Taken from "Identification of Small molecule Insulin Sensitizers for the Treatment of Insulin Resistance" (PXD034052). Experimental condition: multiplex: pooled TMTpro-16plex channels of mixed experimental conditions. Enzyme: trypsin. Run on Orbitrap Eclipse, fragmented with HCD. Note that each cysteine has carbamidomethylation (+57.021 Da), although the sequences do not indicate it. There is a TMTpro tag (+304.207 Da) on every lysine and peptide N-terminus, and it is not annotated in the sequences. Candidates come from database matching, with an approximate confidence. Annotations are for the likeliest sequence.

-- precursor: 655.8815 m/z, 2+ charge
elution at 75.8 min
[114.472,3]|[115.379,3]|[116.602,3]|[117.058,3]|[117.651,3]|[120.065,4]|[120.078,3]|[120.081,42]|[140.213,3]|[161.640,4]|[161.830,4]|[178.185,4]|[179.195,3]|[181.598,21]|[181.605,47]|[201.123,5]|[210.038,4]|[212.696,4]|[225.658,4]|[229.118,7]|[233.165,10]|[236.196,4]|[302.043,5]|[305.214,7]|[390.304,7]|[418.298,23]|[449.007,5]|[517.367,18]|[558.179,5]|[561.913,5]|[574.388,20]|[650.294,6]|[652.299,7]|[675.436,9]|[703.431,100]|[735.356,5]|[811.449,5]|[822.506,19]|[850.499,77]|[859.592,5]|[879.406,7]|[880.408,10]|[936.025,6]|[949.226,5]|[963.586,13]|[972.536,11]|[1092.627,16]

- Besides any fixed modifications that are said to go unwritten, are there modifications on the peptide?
  No modifications to list.

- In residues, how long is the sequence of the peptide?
  The peptide has 9 residues.

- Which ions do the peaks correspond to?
  y1+ 120.065
b1+ 418.298
b2+ 517.367
b3+ 574.388
b4+ 703.431
b5+ 850.499
b6+ 963.586
b7+ 1092.627
y2-H2O+ 201.123
a1+ 390.304
a4+ 675.436
a5+ 822.506
internal EV 229.118
imm(F) 120.081
whole tag 305.214

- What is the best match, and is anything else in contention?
  * LVGEFLEVT (high)

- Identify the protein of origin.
  Lysine--tRNA ligase (Kars1, Q99MN1), residues 445 to 453.